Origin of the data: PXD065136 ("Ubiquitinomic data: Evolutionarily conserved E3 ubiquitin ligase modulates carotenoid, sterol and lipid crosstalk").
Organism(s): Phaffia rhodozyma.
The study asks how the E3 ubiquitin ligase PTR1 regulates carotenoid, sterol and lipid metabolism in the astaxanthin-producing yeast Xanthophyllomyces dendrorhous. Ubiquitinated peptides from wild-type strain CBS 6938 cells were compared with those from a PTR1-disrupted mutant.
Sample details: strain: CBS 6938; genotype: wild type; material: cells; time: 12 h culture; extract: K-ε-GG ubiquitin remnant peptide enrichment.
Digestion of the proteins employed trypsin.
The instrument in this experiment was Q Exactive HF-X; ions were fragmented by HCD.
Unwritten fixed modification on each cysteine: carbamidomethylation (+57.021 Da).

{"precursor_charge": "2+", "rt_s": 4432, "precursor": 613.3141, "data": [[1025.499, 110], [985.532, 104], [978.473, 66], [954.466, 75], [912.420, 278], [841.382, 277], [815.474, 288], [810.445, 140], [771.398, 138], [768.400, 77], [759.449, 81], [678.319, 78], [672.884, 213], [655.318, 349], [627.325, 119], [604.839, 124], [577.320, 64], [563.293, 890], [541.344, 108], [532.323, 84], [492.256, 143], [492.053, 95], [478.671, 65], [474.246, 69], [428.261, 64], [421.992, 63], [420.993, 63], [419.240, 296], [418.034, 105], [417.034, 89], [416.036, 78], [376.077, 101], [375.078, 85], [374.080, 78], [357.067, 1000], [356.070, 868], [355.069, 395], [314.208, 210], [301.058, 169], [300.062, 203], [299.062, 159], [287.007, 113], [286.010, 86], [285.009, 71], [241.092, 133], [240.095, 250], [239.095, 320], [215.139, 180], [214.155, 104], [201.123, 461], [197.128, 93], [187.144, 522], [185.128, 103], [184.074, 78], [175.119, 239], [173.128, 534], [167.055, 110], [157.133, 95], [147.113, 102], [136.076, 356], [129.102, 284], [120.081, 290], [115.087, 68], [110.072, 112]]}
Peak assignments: 175.119 (y1), 563.293 (y4), 678.319 (y5), 841.382 (y6), 912.420 (y7), 1025.499 (y8), 201.123 (b2), 314.208 (b3), 173.128 (a2), 136.076 (imm Y)
Assignment: SLLAYDPYQR (0.99)
Modifications: none
Elemental formula: C56H84N14O17
Share of listed intensity explained: 27%
Bond coverage: 6 of 9
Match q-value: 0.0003
From protein: [RNA-polymerase]-subunit kinase (A0A0F7SGX2)
Taxon: Phaffia rhodozyma
Neutral mass: 1224.614 Da
Order not fixed by the main ion series: S1-L2, P7-Q9